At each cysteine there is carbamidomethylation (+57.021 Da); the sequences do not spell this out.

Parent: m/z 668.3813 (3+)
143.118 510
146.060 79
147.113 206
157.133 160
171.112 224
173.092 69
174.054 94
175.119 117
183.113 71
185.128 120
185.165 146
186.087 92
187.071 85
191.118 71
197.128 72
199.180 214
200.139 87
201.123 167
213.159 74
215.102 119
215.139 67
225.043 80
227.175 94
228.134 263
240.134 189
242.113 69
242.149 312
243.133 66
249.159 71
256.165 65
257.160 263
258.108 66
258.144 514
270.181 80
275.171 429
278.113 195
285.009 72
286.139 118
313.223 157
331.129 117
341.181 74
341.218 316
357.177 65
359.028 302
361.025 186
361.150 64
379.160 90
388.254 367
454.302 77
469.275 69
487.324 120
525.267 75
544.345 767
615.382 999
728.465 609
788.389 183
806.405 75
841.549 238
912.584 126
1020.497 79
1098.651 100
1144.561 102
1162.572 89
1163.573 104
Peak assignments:
- 147.11: y1
- 275.17: y2
- 388.25: y3
- 487.32: y4
- 544.35: y5
- 615.38: y6
- 728.47: y7
- 841.55: y8
- 912.58: y9
- 1098.65: y11
- 171.11: b2
- 258.14: b3
- 806.41: b8
- 1020.50: b10
- 1162.57: b12
- 257.16: y2-H2O
- 240.13: b3-H2O
- 788.39: b8-H2O
- 1144.56: b12-H2O
- 143.12: a2
- 157.13: int. AL-CO
- 173.09: int. TA
- 183.11: int. IS-H2O
- 185.13: int. AL
- 185.17: int. VI-CO
- 187.07: int. DA
- 199.18: int. LI-CO
- 201.12: int. IS
- 213.16: int. VI
- 215.10: int. VD
- 227.18: int. LI
- 228.13: int. AGV
- 242.15: int. IQ
- 256.17: int. AAL
- 258.11: int. DAA
- 270.18: int. GVI
- 278.11: int. SW[Trp->Kynurenin]
- 286.14: int. VDA
- 341.22: int. VIQ
- 357.18: int. VDAA
- 361.15: int. SW[Trp->Kynurenin]T-H2O
- 379.16: int. SW[Trp->Kynurenin]T
- 1163.57: b12 M+1
Assignment: GISW[Trp->Kynurenin]TASVVDAALIAGVIQK
Match probability: 80%
Other candidates: none
Measured neutral mass: 2002.122 Da

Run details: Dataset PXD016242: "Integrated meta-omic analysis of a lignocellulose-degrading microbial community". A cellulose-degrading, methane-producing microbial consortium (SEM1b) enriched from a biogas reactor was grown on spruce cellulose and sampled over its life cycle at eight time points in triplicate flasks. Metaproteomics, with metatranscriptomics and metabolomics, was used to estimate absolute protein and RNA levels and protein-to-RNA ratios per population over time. Sample conditions: organism: SEM1b microbial consortium (Ruminiclostridium thermocellum, Coprothermobacter proteolyticus, Methanothermobacter thermautotrophicus and others); material: cells from culture; medium: spruce cellulose medium; time: 13 h. The digestion used trypsin. The peptide ions were fragmented by HCD; the mass spectrometer was Q Exactive.